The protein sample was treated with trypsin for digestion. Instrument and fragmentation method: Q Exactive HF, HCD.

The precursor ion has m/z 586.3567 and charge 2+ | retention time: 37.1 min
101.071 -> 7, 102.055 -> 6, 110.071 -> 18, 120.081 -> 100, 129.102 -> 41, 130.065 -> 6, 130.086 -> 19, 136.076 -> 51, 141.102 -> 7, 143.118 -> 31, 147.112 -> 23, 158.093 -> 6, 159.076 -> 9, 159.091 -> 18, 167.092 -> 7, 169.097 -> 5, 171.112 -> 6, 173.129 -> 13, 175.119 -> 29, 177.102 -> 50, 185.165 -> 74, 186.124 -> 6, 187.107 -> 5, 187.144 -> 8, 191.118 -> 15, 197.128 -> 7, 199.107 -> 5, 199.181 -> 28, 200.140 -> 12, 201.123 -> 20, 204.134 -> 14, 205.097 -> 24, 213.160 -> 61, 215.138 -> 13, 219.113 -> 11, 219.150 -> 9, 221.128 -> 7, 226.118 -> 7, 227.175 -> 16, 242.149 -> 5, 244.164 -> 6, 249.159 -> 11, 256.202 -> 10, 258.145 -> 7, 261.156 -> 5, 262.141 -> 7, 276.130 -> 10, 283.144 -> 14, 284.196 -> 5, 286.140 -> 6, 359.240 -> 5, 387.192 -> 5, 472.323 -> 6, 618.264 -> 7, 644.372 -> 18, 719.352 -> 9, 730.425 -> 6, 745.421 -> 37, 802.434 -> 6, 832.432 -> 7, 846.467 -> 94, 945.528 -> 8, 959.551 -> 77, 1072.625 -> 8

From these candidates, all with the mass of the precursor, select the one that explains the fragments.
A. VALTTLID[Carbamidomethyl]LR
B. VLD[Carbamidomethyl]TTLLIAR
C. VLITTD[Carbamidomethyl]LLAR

The answer is C, VLITTD[Carbamidomethyl]LLAR.

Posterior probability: 90%
Peak annotations: 846.467 -> y7+, 959.551 -> y8+, 185.165 -> a2+, 213.160 -> b2+, 745.421 -> y6+, 175.119 -> y1+, 644.372 -> y5+, 1072.625 -> y9+, 472.323 -> y4+, 158.093 -> y1-NH3+, 359.240 -> y3+